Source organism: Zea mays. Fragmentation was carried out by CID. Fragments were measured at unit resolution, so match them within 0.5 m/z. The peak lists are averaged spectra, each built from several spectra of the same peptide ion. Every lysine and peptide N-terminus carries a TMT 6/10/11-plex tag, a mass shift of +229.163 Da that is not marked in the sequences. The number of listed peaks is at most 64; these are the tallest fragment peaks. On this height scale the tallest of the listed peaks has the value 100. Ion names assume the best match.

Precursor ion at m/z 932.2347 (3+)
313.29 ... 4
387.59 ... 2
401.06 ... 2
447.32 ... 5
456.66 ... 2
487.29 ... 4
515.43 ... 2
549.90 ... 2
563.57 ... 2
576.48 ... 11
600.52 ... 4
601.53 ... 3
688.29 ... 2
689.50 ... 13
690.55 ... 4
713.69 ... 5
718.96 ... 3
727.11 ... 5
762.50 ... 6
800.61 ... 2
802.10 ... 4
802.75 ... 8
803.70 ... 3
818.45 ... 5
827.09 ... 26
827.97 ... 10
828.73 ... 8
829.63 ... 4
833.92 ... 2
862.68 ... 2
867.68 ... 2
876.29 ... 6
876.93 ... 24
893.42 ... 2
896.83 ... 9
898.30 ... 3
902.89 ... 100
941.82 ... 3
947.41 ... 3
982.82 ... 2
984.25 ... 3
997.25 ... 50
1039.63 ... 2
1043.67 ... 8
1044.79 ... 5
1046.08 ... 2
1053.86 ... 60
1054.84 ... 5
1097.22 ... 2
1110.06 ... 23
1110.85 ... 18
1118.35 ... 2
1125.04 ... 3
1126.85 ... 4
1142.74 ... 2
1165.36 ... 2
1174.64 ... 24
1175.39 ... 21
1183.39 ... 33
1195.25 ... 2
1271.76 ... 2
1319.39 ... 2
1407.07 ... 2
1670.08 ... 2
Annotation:
447.32	y2
576.48	y3
689.50	y4
802.75	y5
1043.67	y7
1142.74	y8
1271.76	y9
1670.08	y13
984.25	y16 2+
563.57	b7 2+
727.11	b10 2+
762.50	b11 2+
827.09	b12 2+
876.93	b13 2+
997.25	b15 2+
1053.86	b16 2+
1110.06	b17 2+
1174.64	b18 2+
902.89	b19 3+
867.68	b13-H2O 2+
896.83	b19-H2O 3+
690.55	y4 isotope
803.70	y5 isotope
1044.79	y7 isotope
Call: KGAIPSLPTEAEVLQLIEKA
Confidence: 0.99
Not ruled out: n/a
Modified residues: only the fixed ones
Molecular formula: C119[13C]12H223N26[15N]3O36
Calculated monoisotopic mass: 2793.6824 Da
Matched intensity: 68%
Protein match: Fructokinase-1 (FRK1, Q6XZ79)
Residues: 304-323
Protein's organism: Zea mays
Residues the ladder does not order: K1-I4, P5-L7, P8-E10, L14-Q15